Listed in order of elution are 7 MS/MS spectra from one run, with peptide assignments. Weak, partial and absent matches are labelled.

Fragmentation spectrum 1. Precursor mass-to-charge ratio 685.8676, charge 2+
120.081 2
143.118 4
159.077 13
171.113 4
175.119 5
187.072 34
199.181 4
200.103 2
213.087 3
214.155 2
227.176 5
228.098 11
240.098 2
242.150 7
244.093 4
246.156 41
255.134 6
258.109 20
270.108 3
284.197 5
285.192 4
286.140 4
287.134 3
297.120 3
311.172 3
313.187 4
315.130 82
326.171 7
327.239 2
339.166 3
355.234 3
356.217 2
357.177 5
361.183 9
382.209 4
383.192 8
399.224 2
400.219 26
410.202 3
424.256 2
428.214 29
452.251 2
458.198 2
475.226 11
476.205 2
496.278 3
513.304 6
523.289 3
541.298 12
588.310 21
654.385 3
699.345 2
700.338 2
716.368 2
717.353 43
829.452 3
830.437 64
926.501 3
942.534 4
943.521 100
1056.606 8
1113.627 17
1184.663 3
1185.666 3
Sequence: DAAGILLEINN[+0.9840]AR (very high)
Elemental formula: C58H99N17O21
Assignments:
m/z 175.119: y1
m/z 246.156: y2
m/z 361.183: y3
m/z 475.226: y4
m/z 588.310: y5
m/z 717.353: y6
m/z 830.437: y7
m/z 943.521: y8
m/z 1056.606: y9
m/z 1113.627: y10
m/z 1184.663: y11
m/z 187.072: b2
m/z 258.109: b3
m/z 315.130: b4
m/z 428.214: b5
m/z 541.298: b6
m/z 654.385: b7
m/z 458.198: y4-NH3
m/z 699.345: y6-H2O
m/z 926.501: y8-NH3
m/z 240.098: b3-H2O
m/z 297.120: b4-H2O
m/z 410.202: b5-H2O
m/z 523.289: b6-H2O
m/z 159.077: a2
m/z 287.134: a4
m/z 400.219: a5
m/z 513.304: a6
m/z 143.118: internal GI-CO
m/z 171.113: internal GI
m/z 199.181: internal IL-CO
m/z 200.103: internal AAG
m/z 227.176: internal IL
m/z 242.150: internal AGI
m/z 284.197: internal GIL
m/z 313.187: internal AAGI
m/z 339.166: internal EIN-H2O
m/z 355.234: internal AGIL
m/z 356.217: internal LLE
m/z 357.177: internal EIN
m/z 1185.666: y11 13C

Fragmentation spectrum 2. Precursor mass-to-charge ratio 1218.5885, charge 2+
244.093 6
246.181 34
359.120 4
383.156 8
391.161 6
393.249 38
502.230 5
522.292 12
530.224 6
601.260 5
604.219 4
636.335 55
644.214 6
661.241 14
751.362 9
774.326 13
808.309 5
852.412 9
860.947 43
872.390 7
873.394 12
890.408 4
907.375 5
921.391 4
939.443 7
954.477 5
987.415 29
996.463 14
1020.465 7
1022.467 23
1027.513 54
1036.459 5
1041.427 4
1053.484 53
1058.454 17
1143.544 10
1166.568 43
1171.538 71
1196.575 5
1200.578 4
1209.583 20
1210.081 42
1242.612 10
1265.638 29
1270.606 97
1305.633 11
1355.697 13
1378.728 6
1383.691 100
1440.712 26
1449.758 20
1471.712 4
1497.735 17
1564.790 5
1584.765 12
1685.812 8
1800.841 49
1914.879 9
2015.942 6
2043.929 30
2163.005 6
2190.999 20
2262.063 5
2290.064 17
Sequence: LN[-17.0265]GDFADRDAIVLGGSTDNEFVK (moderate)
Assignments:
m/z 246.181: y2
m/z 393.249: y3
m/z 522.292: y4
m/z 636.335: y5
m/z 751.362: y6
m/z 852.412: y7
m/z 939.443: y8
m/z 996.463: y9
m/z 1053.484: y10
m/z 1166.568: y11
m/z 1265.638: y12
m/z 1378.728: y13
m/z 1449.758: y14
m/z 1564.790: y15
m/z 860.947: y16++
m/z 1027.513: y19++
m/z 383.156: b4
m/z 530.224: b5
m/z 601.260: b6
m/z 872.390: b8
m/z 987.415: b9
m/z 1058.454: b10
m/z 1171.538: b11
m/z 1270.606: b12
m/z 1383.691: b13
m/z 1440.712: b14
m/z 1497.735: b15
m/z 1584.765: b16
m/z 1685.812: b17
m/z 1800.841: b18
m/z 1914.879: b19
m/z 2043.929: b20
m/z 1022.467: b20++
m/z 2190.999: b21
m/z 2290.064: b22
m/z 1036.459: y10-NH3
m/z 1041.427: b10-NH3
m/z 502.230: a5
m/z 1143.544: a11
m/z 1242.612: a12
m/z 1355.697: a13
m/z 2015.942: a20
m/z 2163.005: a21
m/z 2262.063: a22
m/z 1209.583: precursor-H2O++
m/z 1210.081: precursor-NH3++
m/z 244.093: internal NE
m/z 359.120: internal DNE
m/z 391.161: internal NEF

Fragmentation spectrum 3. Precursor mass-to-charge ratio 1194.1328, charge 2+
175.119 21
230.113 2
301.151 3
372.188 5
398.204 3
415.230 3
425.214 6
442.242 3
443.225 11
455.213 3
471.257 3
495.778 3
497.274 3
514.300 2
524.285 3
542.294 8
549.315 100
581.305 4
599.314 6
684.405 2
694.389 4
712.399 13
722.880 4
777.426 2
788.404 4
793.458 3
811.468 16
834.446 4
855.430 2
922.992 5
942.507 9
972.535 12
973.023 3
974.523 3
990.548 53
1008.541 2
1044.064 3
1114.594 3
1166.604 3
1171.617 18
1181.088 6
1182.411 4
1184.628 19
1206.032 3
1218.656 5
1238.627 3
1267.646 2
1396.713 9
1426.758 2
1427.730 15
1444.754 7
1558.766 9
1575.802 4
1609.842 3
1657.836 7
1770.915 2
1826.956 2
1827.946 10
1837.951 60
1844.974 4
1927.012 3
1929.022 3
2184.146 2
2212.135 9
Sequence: TGAAAAVGLVMPELDGRLDGFAVR picked at isotope +1 (very high)
Elemental formula: C104H172N30O32S
Assignments:
m/z 175.119: y1
m/z 549.315: y5
m/z 777.426: y7
m/z 990.548: y9
m/z 1218.656: y11
m/z 1444.754: y13
m/z 722.880: y13++
m/z 1575.802: y14
m/z 788.404: y14++
m/z 1844.974: y17
m/z 922.992: y17++
m/z 1114.594: y22++
m/z 230.113: b3
m/z 301.151: b4
m/z 372.188: b5
m/z 443.225: b6
m/z 542.294: b7
m/z 599.314: b8
m/z 712.399: b9
m/z 811.468: b10
m/z 942.507: b11
m/z 1396.713: b15
m/z 1609.842: b17
m/z 1837.951: b19
m/z 2212.135: b23
m/z 1427.730: y13-NH3
m/z 1558.766: y14-NH3
m/z 1657.836: y15-NH3
m/z 1770.915: y16-NH3
m/z 1826.956: y17-H2O
m/z 1827.946: y17-NH3
m/z 1927.012: y18-NH3
m/z 425.214: b6-H2O
m/z 524.285: b7-H2O
m/z 581.305: b8-H2O
m/z 694.389: b9-H2O
m/z 793.458: b10-H2O
m/z 415.230: a6
m/z 514.300: a7
m/z 684.405: a9
m/z 2184.146: a23
m/z 1184.628: precursor-H2O++
m/z 442.242: internal LDGR
m/z 455.213: internal PELD

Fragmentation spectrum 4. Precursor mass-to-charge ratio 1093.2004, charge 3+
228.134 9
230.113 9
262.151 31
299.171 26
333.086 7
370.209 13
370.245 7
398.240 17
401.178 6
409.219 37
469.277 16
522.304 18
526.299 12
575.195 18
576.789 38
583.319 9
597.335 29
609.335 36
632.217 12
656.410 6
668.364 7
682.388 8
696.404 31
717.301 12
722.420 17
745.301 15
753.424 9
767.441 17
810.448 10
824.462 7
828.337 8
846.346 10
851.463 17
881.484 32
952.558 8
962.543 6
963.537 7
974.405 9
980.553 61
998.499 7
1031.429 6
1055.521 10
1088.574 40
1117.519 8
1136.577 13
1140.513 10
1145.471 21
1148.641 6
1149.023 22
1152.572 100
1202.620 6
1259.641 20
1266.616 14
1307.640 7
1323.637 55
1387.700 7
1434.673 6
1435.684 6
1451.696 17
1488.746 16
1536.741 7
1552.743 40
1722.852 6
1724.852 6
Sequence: AVGAVAQVAGGVPAMC[+57.0215]DGITQGNPGM[+15.9949]ELSLFSR picked at isotope +1 (very high)
Elemental formula: C138H226N40O46S3; From protein: Phosphogluconate dehydratase (edd1, Q0KCF2); Taxon: Cupriavidus necator
Assignments:
m/z 262.151: y2
m/z 409.219: y3
m/z 522.304: y4
m/z 609.335: y5
m/z 722.420: y6
m/z 851.463: y7
m/z 998.499: y8
m/z 1055.521: y9
m/z 1152.572: y10
m/z 576.789: y10++
m/z 1266.616: y11
m/z 1323.637: y12
m/z 1451.696: y13
m/z 1552.743: y14
m/z 1722.852: y16
m/z 1149.023: y21++
m/z 228.134: b3
m/z 299.171: b4
m/z 398.240: b5
m/z 469.277: b6
m/z 597.335: b7
m/z 696.404: b8
m/z 767.441: b9
m/z 824.462: b10
m/z 881.484: b11
m/z 980.553: b12
m/z 1148.641: b14
m/z 1724.852: b19
m/z 1088.574: y10-CH4SO
m/z 1202.620: y11-CH4SO
m/z 1259.641: y12-CH4SO
m/z 1387.700: y13-CH4SO
m/z 1434.673: y13-NH3
m/z 1488.746: y14-CH4SO
m/z 1140.513: y21-NH3++
m/z 962.543: b12-H2O
m/z 1536.741: b17-H2O
m/z 370.245: a5
m/z 952.558: a12
m/z 230.113: internal TQ
m/z 333.086: internal C[+57.0215]DG
m/z 370.209: internal AVAQ
m/z 401.178: internal TQGN
m/z 575.195: internal PAMC[+57.0215]D
m/z 632.217: internal PAMC[+57.0215]DG
m/z 1435.684: y13-NH3 13C

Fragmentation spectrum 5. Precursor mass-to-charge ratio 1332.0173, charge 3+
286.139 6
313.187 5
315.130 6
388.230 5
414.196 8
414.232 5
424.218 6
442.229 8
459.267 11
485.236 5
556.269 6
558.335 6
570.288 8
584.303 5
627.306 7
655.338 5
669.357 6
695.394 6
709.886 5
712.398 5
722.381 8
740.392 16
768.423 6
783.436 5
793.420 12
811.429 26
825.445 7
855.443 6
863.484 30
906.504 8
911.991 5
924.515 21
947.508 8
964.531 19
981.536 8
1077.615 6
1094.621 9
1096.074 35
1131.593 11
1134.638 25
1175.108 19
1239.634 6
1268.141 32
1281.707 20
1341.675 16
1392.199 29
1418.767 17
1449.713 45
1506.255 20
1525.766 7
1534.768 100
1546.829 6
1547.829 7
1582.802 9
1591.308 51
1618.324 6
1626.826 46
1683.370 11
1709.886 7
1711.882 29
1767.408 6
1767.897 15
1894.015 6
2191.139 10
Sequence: GVVGEQGLALGIDTFGESAPAEALYQHFGLTPAHVAAAAR picked at isotope +2 (very high)
Elemental formula: C179H275N49O55; From protein: Transketolase, chromosomal (cbbTC, P21725); Taxon: Cupriavidus necator
Assignments:
m/z 388.230: y4
m/z 459.267: y5
m/z 558.335: y6
m/z 695.394: y7
m/z 863.484: y9
m/z 964.531: y10
m/z 1077.615: y11
m/z 1134.638: y12
m/z 1281.707: y13
m/z 1418.767: y14
m/z 709.886: y14++
m/z 1546.829: y15
m/z 1709.886: y16
m/z 855.443: y16++
m/z 911.991: y17++
m/z 1894.015: y18
m/z 947.508: y18++
m/z 2191.139: y21
m/z 1096.074: y21++
m/z 1131.593: y22++
m/z 1175.108: y23++
m/z 1239.634: y24++
m/z 1268.141: y25++
m/z 1341.675: y26++
m/z 1392.199: y27++
m/z 1449.713: y28++
m/z 1506.255: y29++
m/z 1534.768: y30++
m/z 1591.308: y31++
m/z 1626.826: y32++
m/z 1683.370: y33++
m/z 1711.882: y34++
m/z 313.187: b4
m/z 442.229: b5
m/z 570.288: b6
m/z 627.306: b7
m/z 740.392: b8
m/z 811.429: b9
m/z 924.515: b10
m/z 981.536: b11
m/z 1094.621: b12
m/z 1525.766: y30-H2O++
m/z 1582.802: y31-NH3++
m/z 1618.324: y32-NH3++
m/z 424.218: b5-H2O
m/z 722.381: b8-H2O
m/z 793.420: b9-H2O
m/z 906.504: b10-H2O
m/z 414.232: a5
m/z 712.398: a8
m/z 783.436: a9
m/z 286.139: internal VGE
m/z 315.130: internal GEQ
m/z 414.196: internal VGEQ
m/z 1547.829: y15 13C

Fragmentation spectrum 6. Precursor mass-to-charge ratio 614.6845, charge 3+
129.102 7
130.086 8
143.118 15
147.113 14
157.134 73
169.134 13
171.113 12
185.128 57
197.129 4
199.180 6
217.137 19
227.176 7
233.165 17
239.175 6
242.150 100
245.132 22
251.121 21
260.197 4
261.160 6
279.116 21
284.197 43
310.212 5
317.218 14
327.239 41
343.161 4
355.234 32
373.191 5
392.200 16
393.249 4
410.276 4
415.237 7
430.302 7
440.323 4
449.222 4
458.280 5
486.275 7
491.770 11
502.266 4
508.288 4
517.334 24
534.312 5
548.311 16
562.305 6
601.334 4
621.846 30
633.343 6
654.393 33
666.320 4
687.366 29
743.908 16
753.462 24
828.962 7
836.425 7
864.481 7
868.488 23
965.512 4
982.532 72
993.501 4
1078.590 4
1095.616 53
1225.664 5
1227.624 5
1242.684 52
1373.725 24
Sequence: IAGLLMFINDVHSLGLK picked at isotope +1 (very high)
Elemental formula: C85H141N21O22S; From protein: ABC transporter substrate-binding protein (H16_A3660, Q0K5K4); Taxon: Cupriavidus necator
Assignments:
m/z 147.113: y1
m/z 260.197: y2
m/z 317.218: y3
m/z 430.302: y4
m/z 517.334: y5
m/z 654.393: y6
m/z 753.462: y7
m/z 868.488: y8
m/z 982.532: y9
m/z 491.770: y9++
m/z 1095.616: y10
m/z 548.311: y10++
m/z 1242.684: y11
m/z 621.846: y11++
m/z 1373.725: y12
m/z 687.366: y12++
m/z 743.908: y13++
m/z 828.962: y15++
m/z 864.481: y16++
m/z 185.128: b2
m/z 242.150: b3
m/z 355.234: b4
m/z 129.102: y1-H2O
m/z 130.086: y1-NH3
m/z 965.512: y9-NH3
m/z 1078.590: y10-NH3
m/z 1225.664: y11-NH3
m/z 157.134: a2
m/z 327.239: a4
m/z 143.118: internal GL-CO
m/z 171.113: internal GL
m/z 199.180: internal LL-CO
m/z 217.137: internal LM-CO
m/z 227.176: internal LL
m/z 233.165: internal FI-CO
m/z 245.132: internal LM
m/z 251.121: internal MF-CO
m/z 261.160: internal FI
m/z 279.116: internal MF
m/z 284.197: internal GLL
m/z 343.161: internal IND
m/z 392.200: internal LMF
m/z 415.237: internal GLLM

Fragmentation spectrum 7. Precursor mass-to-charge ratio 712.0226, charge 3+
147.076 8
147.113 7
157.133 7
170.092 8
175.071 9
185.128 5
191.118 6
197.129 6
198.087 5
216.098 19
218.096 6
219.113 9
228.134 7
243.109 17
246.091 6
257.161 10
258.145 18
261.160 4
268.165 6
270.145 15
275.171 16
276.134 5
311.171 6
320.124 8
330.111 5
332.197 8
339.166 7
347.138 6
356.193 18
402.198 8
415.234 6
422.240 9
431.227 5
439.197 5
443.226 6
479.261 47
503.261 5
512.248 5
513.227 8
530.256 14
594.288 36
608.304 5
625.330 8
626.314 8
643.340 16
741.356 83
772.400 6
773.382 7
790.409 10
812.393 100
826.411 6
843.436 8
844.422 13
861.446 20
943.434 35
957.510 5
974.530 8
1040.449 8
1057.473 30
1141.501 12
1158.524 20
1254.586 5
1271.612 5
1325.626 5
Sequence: SSLNQLFALTNMAFDGFQK picked at isotope +2 (very high)
Elemental formula: C96H146N24O29S; From protein: Phasin (PHA-granule associated protein) (phaP3, Q0K9Q2); Taxon: Cupriavidus necator
Assignments:
m/z 147.113: y1
m/z 275.171: y2
m/z 422.240: y3
m/z 479.261: y4
m/z 594.288: y5
m/z 741.356: y6
m/z 812.393: y7
m/z 943.434: y8
m/z 1057.473: y9
m/z 1158.524: y10
m/z 1271.612: y11
m/z 175.071: b2
m/z 402.198: b4
m/z 530.256: b5
m/z 643.340: b6
m/z 790.409: b7
m/z 861.446: b8
m/z 974.530: b9
m/z 257.161: y2-H2O
m/z 258.145: y2-NH3
m/z 1040.449: y9-NH3
m/z 1141.501: y10-NH3
m/z 1254.586: y11-NH3
m/z 1325.626: y12-NH3
m/z 270.145: b3-H2O
m/z 512.248: b5-H2O
m/z 513.227: b5-NH3
m/z 625.330: b6-H2O
m/z 626.314: b6-NH3
m/z 772.400: b7-H2O
m/z 773.382: b7-NH3
m/z 843.436: b8-H2O
m/z 844.422: b8-NH3
m/z 957.510: b9-NH3
m/z 147.076: a2
m/z 157.133: internal AL-CO
m/z 185.128: internal AL
m/z 191.118: internal FA-CO
m/z 198.087: internal TN-H2O
m/z 216.098: internal TN
m/z 218.096: internal NM-CO
m/z 219.113: internal FA
m/z 228.134: internal LN
m/z 243.109: internal NQ
m/z 246.091: internal NM
m/z 261.160: internal LF
m/z 276.134: internal FQ
m/z 320.124: internal FDG
m/z 332.197: internal LFA
m/z 347.138: internal TNM
m/z 356.193: internal LNQ
m/z 443.226: internal SLNQ
m/z 503.261: internal NQLF

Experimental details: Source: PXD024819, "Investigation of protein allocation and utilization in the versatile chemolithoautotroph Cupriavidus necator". The specimen is from Cupriavidus necator H16. Conditions of this sample: strain: H16 (DSM 428); genome: GCA_000009285.2; material: whole cells; setting: chemostat steady state; medium: minimal medium, ammonium limitation (fructose carbon source); dilution rate: 0.25 per hour. Digestion was done with trypsin. Instrument used: Q Exactive HF. Fragmentation used: HCD.